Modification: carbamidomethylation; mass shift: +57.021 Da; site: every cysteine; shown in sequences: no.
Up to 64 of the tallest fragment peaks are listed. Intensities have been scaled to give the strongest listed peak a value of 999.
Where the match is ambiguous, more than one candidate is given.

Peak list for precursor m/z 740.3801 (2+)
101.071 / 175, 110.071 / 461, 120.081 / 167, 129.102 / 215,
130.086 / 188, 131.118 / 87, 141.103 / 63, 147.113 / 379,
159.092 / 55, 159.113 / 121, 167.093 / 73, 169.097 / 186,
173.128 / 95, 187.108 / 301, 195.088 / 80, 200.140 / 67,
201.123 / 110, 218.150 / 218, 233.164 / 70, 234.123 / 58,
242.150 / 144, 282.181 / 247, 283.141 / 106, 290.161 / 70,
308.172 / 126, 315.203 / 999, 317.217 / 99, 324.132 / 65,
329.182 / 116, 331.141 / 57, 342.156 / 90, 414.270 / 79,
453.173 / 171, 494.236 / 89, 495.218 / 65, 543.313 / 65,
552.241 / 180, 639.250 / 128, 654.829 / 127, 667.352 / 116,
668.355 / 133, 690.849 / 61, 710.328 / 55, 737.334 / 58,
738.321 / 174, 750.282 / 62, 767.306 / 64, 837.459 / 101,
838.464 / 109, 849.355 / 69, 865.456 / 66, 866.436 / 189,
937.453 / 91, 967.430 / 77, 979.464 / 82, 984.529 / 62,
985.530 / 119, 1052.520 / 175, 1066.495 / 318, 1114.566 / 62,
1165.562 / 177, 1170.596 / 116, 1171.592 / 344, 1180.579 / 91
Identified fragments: 315.203 is y3, 110.071 is immonium H, 147.113 is y1, 1066.495 is b9, 187.108 is b2, 282.181 is b3-H2O, 218.150 is y2, 129.102 is y1-H2O, 866.436 is y8, 130.086 is y1-NH3, 169.097 is b2-H2O, 1165.562 is b10, 101.071 is immonium Q, 1052.520 is y9, 453.173 is int. GHQ(deam)E, 242.150 is int. LQ, 159.113 is a2, 329.182 is int. SLQ, 201.123 is y2-NH3, 937.453 is b8, 1180.579 is y10, 195.088 is int. GH, 414.270 is y4, 167.093 is int. GH-CO, 200.140 is y2-H2O, 543.313 is y5, 324.132 is int. GHQ(deam), 495.218 is int. HQ(deam)EV, 690.849 is y12++, 159.092 is immonium W
First choice: VSLQWGHQ(deam)EVPAK
Estimated confidence: secure, 99%
Other contenders: none
Monoisotopic mass: 1478.7518 Da
Precursor mass error: -4.1 ppm
Matched intensity: 62%
Precursor neutral mass: 1478.746 Da

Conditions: The sample under study is from Homo sapiens. Sample details: clinical group: histologically normal; time: adult; material: liver; extract: basic reversed-phase peptide fractionation; method: basic reversed-phase fractionation, LTQ Orbitrap Velos; fraction: 25. Fragmentation mode: HCD.